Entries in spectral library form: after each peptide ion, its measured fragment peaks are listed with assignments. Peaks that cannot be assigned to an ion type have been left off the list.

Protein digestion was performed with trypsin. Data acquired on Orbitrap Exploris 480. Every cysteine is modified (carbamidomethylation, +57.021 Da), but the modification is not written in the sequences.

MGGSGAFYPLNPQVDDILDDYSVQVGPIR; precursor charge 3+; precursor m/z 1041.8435
136.076[7] "imm. Y"
175.119[10] "y1"
226.119[19] "PQ internal"
325.187[22] "PLN internal"
385.256[22] "y3"
440.214[10] "PQVD internal"
442.277[68] "y4"
541.345[28] "y5"
550.298[8] "PLNPQ internal"
555.241[30] "PQVDD internal"
590.239[11] "b7-H2O"
608.249[11] "b7"
649.367[7] "PLNPQV internal"
669.403[40] "y6"
743.317[12] "a8"
753.302[31] "b8-H2O"
768.472[25] "y7"
771.312[31] "b8"
855.504[55] "y8"
981.449[13] "b10"
1018.567[41] "y9"
1078.468[13] "b11-NH3"
1095.492[39] "b11"
1133.594[43] "y10"
1248.621[100] "y11"
1361.705[88] "y12"
1419.671[7] "b14"
1474.791[12] "y13"
1589.812[10] "y14"
1649.722[8] "b16"
1704.842[25] "y15"
1803.906[11] "y16"
2029.017[22] "y18"
2353.201[8] "y21"
Confidence: confident, 99%